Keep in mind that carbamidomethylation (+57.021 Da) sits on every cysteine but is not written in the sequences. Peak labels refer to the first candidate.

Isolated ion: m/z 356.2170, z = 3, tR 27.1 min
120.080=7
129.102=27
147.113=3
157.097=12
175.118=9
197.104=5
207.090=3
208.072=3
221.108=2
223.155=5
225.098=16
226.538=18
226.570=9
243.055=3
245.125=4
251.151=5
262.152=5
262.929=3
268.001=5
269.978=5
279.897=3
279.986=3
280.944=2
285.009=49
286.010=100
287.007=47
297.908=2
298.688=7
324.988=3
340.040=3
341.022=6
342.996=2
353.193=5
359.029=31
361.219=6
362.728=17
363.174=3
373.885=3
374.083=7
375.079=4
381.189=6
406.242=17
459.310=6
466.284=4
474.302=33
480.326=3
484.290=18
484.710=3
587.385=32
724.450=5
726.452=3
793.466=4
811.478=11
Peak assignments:
129.10,a2
157.10,b2
175.12,y1
245.13,y2-NH3
262.15,y2
361.22,y3
362.73,y6++
381.19,internal GVSH
406.24,y7++
474.30,y4
484.29,y9++
587.39,y5
724.45,y6
793.47,y7-H2O
811.48,y7
Match: VGVSHILVSR [0.99]
Modifications: none | Formula: C47H83N15O13 | Calculated mass: 1065.6295 Da | Intensity explained: 35% | Backbone bonds with an ion: 9 of 9 | Order not fixed by the main ion series: none

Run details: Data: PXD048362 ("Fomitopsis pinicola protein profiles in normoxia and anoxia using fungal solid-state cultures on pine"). The sample comes from Fomitopsis pinicola. The sample was digested using trypsin. For these measurements the instrument was Orbitrap Exploris 480.